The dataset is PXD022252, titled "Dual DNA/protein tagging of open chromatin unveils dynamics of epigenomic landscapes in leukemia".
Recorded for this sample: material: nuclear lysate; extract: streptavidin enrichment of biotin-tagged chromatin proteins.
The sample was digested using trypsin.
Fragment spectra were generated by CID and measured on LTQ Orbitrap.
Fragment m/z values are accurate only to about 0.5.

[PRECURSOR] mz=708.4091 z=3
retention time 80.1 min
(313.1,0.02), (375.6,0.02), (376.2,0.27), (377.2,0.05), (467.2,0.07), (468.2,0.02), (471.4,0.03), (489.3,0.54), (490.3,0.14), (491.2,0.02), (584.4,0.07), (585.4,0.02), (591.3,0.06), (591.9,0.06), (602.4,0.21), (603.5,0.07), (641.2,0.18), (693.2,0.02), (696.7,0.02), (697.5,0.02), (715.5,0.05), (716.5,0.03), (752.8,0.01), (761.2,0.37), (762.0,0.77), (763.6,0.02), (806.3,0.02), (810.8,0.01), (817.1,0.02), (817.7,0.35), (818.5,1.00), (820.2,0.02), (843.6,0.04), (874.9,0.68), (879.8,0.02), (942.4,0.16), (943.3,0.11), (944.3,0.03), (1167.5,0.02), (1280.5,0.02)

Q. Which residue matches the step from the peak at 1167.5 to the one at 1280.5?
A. Difference 113.0, in line with leucine or isoleucine (L/I) (residue mass 113.1).

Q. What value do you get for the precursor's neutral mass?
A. 2122.205 Da, from (m/z − 1.00728) × 3.

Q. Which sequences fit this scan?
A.
1. [+229.1629]-AFEDSYPQLQLIIK[+229.1629] (confidence 99%)

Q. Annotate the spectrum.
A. 376.2 [y1 +K[+229.1629]], 489.3 [y2 +I], 602.4 [y3 +I], 715.5 [y4 +L], 843.6 [y5 +Q], 591.3 [y8^2+ +PQL], 942.4 [b6], 1167.5 [b8 +PQ], 1280.5 [b9 +L], 641.2 [b9^2+], 761.2 [b11^2+ +QL], 817.7 [b12^2+ +I], 874.9 [b13^2+ +I], 471.4 [y2-H2O], 377.2 [y1 isotope], 490.3 [y2 isotope], 603.5 [y3 isotope], 943.3 [b6 isotope]